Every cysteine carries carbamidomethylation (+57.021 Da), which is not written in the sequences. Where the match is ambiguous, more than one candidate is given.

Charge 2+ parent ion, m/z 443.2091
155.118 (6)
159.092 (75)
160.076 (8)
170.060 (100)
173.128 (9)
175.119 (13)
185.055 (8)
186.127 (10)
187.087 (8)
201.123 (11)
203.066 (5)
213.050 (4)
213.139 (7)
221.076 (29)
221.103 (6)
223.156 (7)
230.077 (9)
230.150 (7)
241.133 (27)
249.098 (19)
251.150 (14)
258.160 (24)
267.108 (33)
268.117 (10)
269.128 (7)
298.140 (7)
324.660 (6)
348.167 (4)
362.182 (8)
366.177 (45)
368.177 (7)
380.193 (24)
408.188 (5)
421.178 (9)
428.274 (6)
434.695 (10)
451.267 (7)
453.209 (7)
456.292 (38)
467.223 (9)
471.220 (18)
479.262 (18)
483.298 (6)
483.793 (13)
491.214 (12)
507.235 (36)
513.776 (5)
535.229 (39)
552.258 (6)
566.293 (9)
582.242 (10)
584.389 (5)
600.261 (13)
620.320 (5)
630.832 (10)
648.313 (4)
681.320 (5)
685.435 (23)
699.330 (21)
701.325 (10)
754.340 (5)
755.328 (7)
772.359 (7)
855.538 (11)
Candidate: WVEHLSD
Match probability: 95%
Alternative assignments: none in contention
Elemental formula: C40H56N10O13
Theoretical neutral mass: 884.4028 Da
Neutral mass: 884.404 Da
Termini: one end was not made by the enzyme
Ions assigned:
155.118 (6) n/a
159.092 (75) Imm-W
160.076 (8) n/a
170.060 (100) n/a
173.128 (9) n/a
175.119 (13) n/a
185.055 (8) n/a
186.127 (10) n/a
187.087 (8) n/a
201.123 (11) n/a
203.066 (5) y2-H2O
213.050 (4) n/a
213.139 (7) n/a
221.076 (29) y2
221.103 (6) n/a
223.156 (7) n/a
230.077 (9) n/a
230.150 (7) n/a
241.133 (27) n/a
249.098 (19) n/a
251.150 (14) n/a
258.160 (24) a2
267.108 (33) n/a
268.117 (10) n/a
269.128 (7) n/a
298.140 (7) n/a
324.660 (6) n/a
348.167 (4) VEH-H2O internal
362.182 (8) EHL-H2O internal
366.177 (45) VEH internal
368.177 (7) n/a
380.193 (24) EHL internal
408.188 (5) n/a
421.178 (9) n/a
428.274 (6) n/a
434.695 (10) prec-NH3(2+)
451.267 (7) n/a
453.209 (7) y4-H2O
456.292 (38) n/a
467.223 (9) EHLS internal
471.220 (18) y4
479.262 (18) VEHL internal
483.298 (6) n/a
483.793 (13) n/a
491.214 (12) n/a
507.235 (36) n/a
513.776 (5) n/a
535.229 (39) n/a
552.258 (6) b4
566.293 (9) n/a
582.242 (10) n/a
584.389 (5) n/a
600.261 (13) y5
620.320 (5) n/a
630.832 (10) n/a
648.313 (4) n/a
681.320 (5) y6-H2O
685.435 (23) n/a
699.330 (21) y6
701.325 (10) n/a
754.340 (5) n/a
755.328 (7) n/a
772.359 (7) n/a
855.538 (11) n/a

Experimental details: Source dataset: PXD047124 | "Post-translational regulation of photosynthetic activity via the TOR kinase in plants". The sample comes from Nicotiana benthamiana. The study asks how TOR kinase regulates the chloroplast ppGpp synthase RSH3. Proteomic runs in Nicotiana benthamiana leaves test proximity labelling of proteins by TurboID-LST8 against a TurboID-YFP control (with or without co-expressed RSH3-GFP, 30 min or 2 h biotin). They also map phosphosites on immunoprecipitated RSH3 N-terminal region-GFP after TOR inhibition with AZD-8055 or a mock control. Conditions of this sample: material: leaf; treatment: vehicle (DMSO). The protease here was trypsin. Spectra were recorded on Q Exactive using HCD fragmentation.